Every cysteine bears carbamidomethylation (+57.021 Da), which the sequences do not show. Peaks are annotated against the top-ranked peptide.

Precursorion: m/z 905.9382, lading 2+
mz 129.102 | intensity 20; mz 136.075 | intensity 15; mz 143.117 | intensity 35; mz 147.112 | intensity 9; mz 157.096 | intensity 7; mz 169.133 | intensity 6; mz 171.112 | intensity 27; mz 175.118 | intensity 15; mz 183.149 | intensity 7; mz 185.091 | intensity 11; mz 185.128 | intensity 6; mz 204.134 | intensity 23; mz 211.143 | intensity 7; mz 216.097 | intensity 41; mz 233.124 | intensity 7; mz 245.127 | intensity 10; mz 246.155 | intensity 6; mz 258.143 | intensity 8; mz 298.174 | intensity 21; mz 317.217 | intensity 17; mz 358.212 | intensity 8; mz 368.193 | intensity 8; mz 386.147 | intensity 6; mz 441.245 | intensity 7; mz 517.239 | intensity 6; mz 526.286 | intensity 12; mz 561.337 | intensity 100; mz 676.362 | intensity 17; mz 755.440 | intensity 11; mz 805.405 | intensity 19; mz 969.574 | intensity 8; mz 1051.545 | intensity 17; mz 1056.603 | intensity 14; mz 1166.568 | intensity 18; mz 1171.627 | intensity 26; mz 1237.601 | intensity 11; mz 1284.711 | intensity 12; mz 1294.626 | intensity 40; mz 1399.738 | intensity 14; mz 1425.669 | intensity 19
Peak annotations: y1 +K = 147.112 | y2 +G = 204.134 | y3 +L = 317.217 | y5 +PF = 561.337 | y6 +D = 676.362 | y7 +E = 805.405 | y9 +FV = 1051.545 | y10 +D = 1166.568 | y11 +A = 1237.601 | y12 +G = 1294.626 | y13 +M = 1425.669 | b2 +GI = 171.112 | b3 +S = 258.143 | b5 +QM = 517.239 | y1-18 = 129.102 | b4-18 = 368.193 | a2 = 143.117 | int. SQ = 216.097 | int. PF = 245.127 | int. PFL = 358.212
Interpretation: GISQMGADFVEDPFLGK
Reliability: 99%
Chemical formula: C81H123N19O26S | Calculated mass: 1809.8607 Da | Error: +0.6 ppm | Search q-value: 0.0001 | Precursor neutral mass: 1809.862 Da | Order not shown by the fragments: G1-I2, F9-V10, P13-F14

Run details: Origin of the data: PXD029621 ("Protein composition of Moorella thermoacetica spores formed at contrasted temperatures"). The sample was sourced from Moorella thermoacetica ATCC 39073. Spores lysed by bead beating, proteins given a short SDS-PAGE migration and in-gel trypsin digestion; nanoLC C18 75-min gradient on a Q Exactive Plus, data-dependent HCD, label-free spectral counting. Conditions of this sample: strain: ATCC 39073; material: spores; treatment: sporulation at 55 °C; medium: meat liver agar; extract: total spore protein extract. enzyme=trypsin. Instrument and fragmentation method: Exactive Plus, HCD.